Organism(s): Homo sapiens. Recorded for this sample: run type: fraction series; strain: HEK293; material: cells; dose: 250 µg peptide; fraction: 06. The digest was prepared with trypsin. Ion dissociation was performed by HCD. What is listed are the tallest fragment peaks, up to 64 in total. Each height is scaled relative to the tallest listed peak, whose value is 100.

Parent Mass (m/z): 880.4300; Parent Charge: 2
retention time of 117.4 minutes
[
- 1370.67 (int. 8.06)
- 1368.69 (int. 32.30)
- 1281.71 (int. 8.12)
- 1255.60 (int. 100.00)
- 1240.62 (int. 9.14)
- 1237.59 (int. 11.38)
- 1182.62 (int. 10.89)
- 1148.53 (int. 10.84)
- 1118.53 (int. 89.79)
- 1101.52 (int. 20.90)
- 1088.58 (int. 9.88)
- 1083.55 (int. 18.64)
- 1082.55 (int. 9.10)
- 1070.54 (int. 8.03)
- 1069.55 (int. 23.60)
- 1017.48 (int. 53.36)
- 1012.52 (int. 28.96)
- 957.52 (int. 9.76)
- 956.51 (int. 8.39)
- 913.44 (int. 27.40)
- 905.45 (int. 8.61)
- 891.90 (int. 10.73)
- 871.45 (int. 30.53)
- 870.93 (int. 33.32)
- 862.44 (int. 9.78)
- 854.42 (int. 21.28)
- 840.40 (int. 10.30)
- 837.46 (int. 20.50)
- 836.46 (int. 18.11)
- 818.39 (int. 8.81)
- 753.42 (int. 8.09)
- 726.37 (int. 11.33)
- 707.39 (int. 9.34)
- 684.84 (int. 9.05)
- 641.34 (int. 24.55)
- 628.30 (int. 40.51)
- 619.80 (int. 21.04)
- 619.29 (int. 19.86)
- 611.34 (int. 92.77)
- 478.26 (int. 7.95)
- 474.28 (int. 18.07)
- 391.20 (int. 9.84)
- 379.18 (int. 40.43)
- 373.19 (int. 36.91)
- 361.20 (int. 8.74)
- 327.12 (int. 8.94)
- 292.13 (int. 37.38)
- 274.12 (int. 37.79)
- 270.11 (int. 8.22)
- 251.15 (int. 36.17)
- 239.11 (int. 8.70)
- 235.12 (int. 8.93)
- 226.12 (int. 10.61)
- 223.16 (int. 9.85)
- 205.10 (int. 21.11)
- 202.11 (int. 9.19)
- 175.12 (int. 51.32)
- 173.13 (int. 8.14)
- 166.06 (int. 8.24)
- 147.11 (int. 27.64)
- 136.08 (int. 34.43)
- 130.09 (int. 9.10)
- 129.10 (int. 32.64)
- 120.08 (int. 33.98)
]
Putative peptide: GFSVLHTYQDHLWR via the M+1 peak [fairly high, 90%]
Mods: none
Cleavages seen: 12 of 13
Protein: Eukaryotic translation initiation factor 2D (EIF2D, P41214)
Residues: 165-178
Organism: Homo sapiens
Measured neutral mass: 1758.845 Da (M+1 peak)
Explained peaks: 1255.60 [y9] | 611.34 [y4] | 1118.53 [y8] | 1017.48 [y7] | 175.12 [y1] | 628.30 [y9^2] | 274.12 [b3-H2O] | 292.13 [b3] | 373.19 [b4-H2O] | 251.15 [internal LH] | 136.08 [Y immonium] | 120.08 [F immonium] | 870.93 [p-H2O^2] | 1368.69 [y10] | 641.34 [b6] | 854.42 [y6] | 205.10 [b2] | 619.80 [y9-H2O^2+i] | 1101.52 [y8-NH3] | 619.29 [y9-H2O^2] | 474.28 [y3] | 1237.59 [y9-H2O] | 726.37 [y5] | 1148.53 [b10] | 223.16 [internal LH-CO] | 391.20 [b4] | 684.84 [y10^2] | 361.20 [y2] | 239.11 [internal HT] | 905.45 [b8]